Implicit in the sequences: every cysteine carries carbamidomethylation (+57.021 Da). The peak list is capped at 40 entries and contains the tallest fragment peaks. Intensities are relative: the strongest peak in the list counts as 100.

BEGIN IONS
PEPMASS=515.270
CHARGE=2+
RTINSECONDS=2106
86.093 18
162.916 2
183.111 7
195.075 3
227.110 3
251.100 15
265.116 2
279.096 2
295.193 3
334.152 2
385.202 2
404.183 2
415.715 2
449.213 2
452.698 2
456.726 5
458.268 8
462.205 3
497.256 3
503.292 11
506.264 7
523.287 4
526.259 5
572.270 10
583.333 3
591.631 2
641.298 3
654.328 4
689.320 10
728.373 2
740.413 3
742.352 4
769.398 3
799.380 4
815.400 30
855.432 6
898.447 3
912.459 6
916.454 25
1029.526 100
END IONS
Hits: {"ITSRPGQDGV": 0.99}
Modifications: none
Matched intensity: 32%
Backbone bonds with an ion: 7 of 9
Species: Cuniculiplasma divulgatum
Precursor neutral mass: 1028.525 Da
Order taken from the database: P5-Q7
Assigned peaks: {"456.726": "b9^2", "458.268": "b4", "506.264": "p-H2O^2", "572.270": "y6", "728.373": "y7", "740.413": "b7", "815.400": "y8", "855.432": "b8", "898.447": "y9-H2O", "912.459": "b9", "916.454": "y9"}

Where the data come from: Sample origin: Cuniculiplasma divulgatum. The study asks how the acidophilic archaeon Cuniculiplasma divulgatum responds to a short cold shock. Triplicate exponential cultures grown at 37 °C were split; one half was placed at 0 °C for 3 h while the other half stayed at 37 °C, and intracellular proteomes were compared by label-free quantification. The sample: strain: S5 (JCM 30642T); material: cells; medium: modified DSMZ medium 88. Protease for the digest: trypsin.